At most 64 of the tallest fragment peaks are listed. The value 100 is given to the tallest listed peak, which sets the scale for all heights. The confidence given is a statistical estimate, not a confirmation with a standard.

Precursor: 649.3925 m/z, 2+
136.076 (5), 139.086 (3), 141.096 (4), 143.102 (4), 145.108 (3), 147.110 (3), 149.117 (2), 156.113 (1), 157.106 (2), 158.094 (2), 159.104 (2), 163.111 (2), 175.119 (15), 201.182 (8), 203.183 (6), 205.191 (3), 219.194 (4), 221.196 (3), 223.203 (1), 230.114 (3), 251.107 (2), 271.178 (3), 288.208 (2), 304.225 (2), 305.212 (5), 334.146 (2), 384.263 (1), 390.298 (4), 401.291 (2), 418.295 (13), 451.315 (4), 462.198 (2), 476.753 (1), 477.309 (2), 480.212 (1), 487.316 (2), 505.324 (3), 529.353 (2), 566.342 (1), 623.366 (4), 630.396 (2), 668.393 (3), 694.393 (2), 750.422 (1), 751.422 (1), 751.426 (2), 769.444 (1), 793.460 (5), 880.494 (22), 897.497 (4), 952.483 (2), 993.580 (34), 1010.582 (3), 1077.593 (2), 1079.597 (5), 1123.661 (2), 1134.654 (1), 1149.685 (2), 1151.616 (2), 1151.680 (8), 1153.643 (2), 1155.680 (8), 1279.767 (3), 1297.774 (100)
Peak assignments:
ion	m/z
y1	175.119
y2	288.208
y3	401.291
y4	529.353
y5	630.396
y6	793.460
y7	880.494
b1	418.295
b2	505.324
b3	668.393
b4	769.444
b5	897.497
b6	1010.582
b7	1123.661
y1-NH3	158.094
y2-NH3	271.178
y3-NH3	384.263
b2-H2O	487.316
b4-H2O	751.426
a1	390.298
prec	1297.774
internal SYTQ	480.212
Imm-Y	136.076
cleaved tag	305.212
Proposed sequence: [iTRAQ8plex]-LSYTQLLR (confidence 0.99)
Mods: an iTRAQ 8-plex tag on the N-terminus
Elemental formula: C52[13C]7H100N15[15N]O16
Matched intensity: 57%
Bonds covered: 7 of 7
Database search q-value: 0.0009
Protein: Plectin (PLEC, Q15149)

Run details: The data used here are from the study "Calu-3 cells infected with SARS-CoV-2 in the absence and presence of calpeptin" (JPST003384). Taxonomy: Homo sapiens. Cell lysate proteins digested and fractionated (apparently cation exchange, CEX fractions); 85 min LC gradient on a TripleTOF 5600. Sample details: strain: Calu-3; material: cells. The digest was prepared with trypsin. The instrument in this experiment was TripleTOF 5600.